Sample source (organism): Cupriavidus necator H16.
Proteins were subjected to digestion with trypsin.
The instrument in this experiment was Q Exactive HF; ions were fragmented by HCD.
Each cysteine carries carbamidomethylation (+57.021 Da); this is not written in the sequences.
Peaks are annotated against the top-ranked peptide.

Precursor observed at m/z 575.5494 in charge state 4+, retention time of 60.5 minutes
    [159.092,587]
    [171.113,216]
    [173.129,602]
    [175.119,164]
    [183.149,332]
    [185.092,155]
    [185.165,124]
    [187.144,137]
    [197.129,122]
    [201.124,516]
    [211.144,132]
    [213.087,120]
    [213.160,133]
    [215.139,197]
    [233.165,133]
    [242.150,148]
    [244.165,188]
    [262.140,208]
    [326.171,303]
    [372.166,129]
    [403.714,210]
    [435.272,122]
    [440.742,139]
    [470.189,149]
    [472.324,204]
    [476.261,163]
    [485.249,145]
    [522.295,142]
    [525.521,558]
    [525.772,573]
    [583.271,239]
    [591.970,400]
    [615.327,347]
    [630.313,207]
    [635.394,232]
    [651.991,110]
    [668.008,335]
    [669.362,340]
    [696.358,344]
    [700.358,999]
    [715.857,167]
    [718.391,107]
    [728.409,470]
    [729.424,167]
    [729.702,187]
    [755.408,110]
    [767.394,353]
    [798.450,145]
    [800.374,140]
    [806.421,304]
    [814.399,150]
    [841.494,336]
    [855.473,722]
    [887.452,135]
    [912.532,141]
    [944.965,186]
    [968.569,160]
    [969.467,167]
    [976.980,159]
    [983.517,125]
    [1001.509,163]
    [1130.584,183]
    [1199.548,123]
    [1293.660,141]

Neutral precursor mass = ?
A neutral mass of 2298.168 Da follows from (m/z − 1.00728) × 4.

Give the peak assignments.
262.140 is y2 +DK, 522.295 is y4 +FL, 669.362 is y5 +F, 806.421 is y6 +H, 403.714 is y6^2, 485.249 is y7^2 +Y, 887.452 is y14^2, 591.970 is y14^3, 944.965 is y15^2 +D, 630.313 is y15^3, 1001.509 is y16^2 +L, 668.008 is y16^3, 700.358 is y17^3 +P, 525.521 is y17^4, 201.124 is b2 +LS, 173.129 is a2, 326.171 is internal-PLD, 525.772 is y17^4 isotope

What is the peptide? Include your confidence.
1. LSPLDIRETASFYHFFLDK	99%